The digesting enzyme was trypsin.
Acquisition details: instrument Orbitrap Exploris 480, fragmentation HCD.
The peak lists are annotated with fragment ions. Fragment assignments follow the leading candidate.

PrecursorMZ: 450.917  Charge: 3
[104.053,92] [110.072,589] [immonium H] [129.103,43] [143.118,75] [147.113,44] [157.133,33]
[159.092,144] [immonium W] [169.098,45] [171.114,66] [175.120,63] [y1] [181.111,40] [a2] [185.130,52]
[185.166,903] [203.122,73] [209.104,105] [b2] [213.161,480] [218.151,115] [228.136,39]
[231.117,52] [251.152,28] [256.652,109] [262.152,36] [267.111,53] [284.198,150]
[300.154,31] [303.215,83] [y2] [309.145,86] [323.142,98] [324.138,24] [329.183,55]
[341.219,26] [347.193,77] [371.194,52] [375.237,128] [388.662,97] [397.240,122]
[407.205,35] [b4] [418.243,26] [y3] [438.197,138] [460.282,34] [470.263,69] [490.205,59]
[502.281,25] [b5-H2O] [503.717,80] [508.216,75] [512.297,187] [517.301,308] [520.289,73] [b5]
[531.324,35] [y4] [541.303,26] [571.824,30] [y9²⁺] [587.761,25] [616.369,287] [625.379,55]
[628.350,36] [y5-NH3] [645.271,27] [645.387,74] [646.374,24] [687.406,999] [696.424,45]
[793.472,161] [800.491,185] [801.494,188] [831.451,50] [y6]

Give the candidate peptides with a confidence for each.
{"HAPTLWNLDKR": "very high"}
Likely interfering peptide: VLAVGLEAK, charge 2, m/z 450.28; its peaks: 147.113 = y1, 213.161 = b2, 218.151 = y2, 284.198 = b3, 347.193 = y3, 460.282 = y4, 517.301 = y5, 616.369 = y6, 687.406 = y7, 800.491 = y8